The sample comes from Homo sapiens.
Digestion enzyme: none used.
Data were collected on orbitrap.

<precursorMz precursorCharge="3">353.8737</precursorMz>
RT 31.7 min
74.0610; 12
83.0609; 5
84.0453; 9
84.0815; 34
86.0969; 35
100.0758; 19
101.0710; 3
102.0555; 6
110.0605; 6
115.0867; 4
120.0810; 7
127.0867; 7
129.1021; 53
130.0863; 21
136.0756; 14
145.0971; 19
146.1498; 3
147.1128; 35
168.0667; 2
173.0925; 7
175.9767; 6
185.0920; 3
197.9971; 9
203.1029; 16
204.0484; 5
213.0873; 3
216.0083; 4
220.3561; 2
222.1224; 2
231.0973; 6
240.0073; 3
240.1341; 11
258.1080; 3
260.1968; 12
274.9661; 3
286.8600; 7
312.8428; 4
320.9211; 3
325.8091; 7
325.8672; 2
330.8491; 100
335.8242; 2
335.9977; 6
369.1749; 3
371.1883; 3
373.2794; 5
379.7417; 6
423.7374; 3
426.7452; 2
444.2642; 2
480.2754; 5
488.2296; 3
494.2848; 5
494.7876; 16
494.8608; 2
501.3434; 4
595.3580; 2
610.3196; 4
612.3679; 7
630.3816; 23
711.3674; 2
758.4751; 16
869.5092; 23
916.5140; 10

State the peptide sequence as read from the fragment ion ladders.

At charge 3+, a precursor m/z of 353.8737 gives a neutral mass of 1058.599 Da.

y ions, from the C-terminus, starting at water plus a proton (19.018):
y1 147.1128: +128.0950 = K
y2 260.1968: +113.0840 = L/I
y3 373.2794: +113.0826 = L/I
y4 501.3434: +128.0640 = Q
y5 630.3816: +129.0382 = E
y6 758.4751: +128.0935 = K
Interval from the last y ion to the full peptide (MH+): 301.13 = a gap, left open

Sequence with mass gaps: [301.13]KEQLLK. Mass does not tell L from I, so L stands for either.

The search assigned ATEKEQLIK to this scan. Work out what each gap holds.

ATE weighs 301.127, for the gap of 301.13.
The peptide's calculated mass is 1058.597 Da.

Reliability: almost certain
Peak assignments: y1^2 74.0610, immonium E-H2O 84.0453, immonium K-NH3 84.0815, immonium L/I 86.0969, immonium Q 101.0710, immonium E 102.0555, y1-H2O 129.1021, y1-NH3 130.0863, a2 145.0971, y1 147.1128, b2 173.0925, y2 260.1968, y3 373.2794, y6^2 379.7417, y7^2 444.2642, y8^2 494.7876, y4 501.3434, y5-H2O 612.3679, y5 630.3816, y6 758.4751, y7-H2O 869.5092